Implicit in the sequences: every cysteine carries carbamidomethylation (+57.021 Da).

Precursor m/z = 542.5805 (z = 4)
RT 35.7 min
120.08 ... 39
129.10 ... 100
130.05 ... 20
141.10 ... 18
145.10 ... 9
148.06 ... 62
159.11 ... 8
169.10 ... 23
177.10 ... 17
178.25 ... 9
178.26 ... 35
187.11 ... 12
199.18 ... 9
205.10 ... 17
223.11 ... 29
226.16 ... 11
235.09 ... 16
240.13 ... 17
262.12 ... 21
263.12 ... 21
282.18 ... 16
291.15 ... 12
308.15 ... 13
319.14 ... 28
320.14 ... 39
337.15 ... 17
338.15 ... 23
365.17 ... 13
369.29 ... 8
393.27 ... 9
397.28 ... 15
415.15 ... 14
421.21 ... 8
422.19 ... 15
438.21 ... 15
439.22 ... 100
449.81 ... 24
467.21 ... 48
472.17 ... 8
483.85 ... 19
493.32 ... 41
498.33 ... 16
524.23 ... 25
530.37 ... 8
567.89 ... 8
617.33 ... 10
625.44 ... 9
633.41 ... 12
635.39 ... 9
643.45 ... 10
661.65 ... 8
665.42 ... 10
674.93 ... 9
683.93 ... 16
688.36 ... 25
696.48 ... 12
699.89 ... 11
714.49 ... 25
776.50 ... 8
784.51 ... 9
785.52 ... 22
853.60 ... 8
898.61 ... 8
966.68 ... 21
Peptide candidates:
1. IIKRTLKIPAMTIAKNAGVE - 0.90
PTMs: none; Molecular formula: C97H175N27O26S; Theoretical neutral mass: 2166.2922 Da; Precursor mass error: +0.3 ppm; Bond coverage: 8 of 19; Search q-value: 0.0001; Source protein: 60 kDa heat shock protein, mitochondrial (HSPD1, P10809); Stretches of unproven order: I1-K7, P9-A10, K15-V19
Explained peaks:
y1-H2O: 130.05
y1: 148.06
a2: 199.18
b8++: 483.85
b10++: 567.89
y6: 617.33
b11++: 633.41
b12-H2O++: 674.93
b12++: 683.93
y7: 688.36
b7: 853.60
b8: 966.68

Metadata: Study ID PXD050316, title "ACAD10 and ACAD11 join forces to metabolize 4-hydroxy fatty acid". Sampled organism(s): Homo sapiens. Experimental condition: material: cell lysate affinity pull-down; extract: anti-HA pull-down. Enzyme used for proteolysis: Glu-C. Instrument: Orbitrap Fusion Lumos, HCD.